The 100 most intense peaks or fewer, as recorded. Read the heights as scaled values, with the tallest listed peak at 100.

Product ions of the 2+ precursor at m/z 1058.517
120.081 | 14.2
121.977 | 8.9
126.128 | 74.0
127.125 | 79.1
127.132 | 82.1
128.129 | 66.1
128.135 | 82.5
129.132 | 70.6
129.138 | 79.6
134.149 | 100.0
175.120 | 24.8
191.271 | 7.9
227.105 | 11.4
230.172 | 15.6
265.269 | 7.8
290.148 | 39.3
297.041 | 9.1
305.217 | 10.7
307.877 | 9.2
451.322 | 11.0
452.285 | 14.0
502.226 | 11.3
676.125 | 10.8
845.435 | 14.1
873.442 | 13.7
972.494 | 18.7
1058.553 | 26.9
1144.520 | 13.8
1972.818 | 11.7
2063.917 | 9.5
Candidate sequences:
#1 [+304.2071]-FFGGC[+57.0215]VPEMALTPDDR, strong
PTMs: a TMTpro tag on the N-terminus and carbamidomethylation on C5
Molecular formula: C87[13C]7H143N21[15N]2O28S2
Monoisotopic mass: 2115.0090 Da
Share of listed intensity explained: 86%
Backbone bonds with an ion: 6 of 15
From protein: Methionine--tRNA ligase, cytoplasmic (Mars1, Q68FL6)
Organism: Mus musculus
Residues the ladder does not order: F2-C5, P7-T12, P13-D14
Assigned peaks: 134.149 tag reporter | 128.135 tag reporter | 127.132 tag reporter | 129.138 tag reporter | 127.125 tag reporter | 126.128 tag reporter | 129.132 tag reporter | 128.129 tag reporter | 290.148 y2 | 175.120 y1 | 972.494 b6 | 120.081 Imm-F | 845.435 a5 | 452.285 b1 | 1144.520 y10 | 873.442 b5 | 227.105 internal PE | 502.226 y4 | 305.217 intact tag

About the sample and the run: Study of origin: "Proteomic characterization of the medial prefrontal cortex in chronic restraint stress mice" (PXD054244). The material is from Mus musculus. Cleaved with trypsin. The instrument was Orbitrap Fusion Lumos.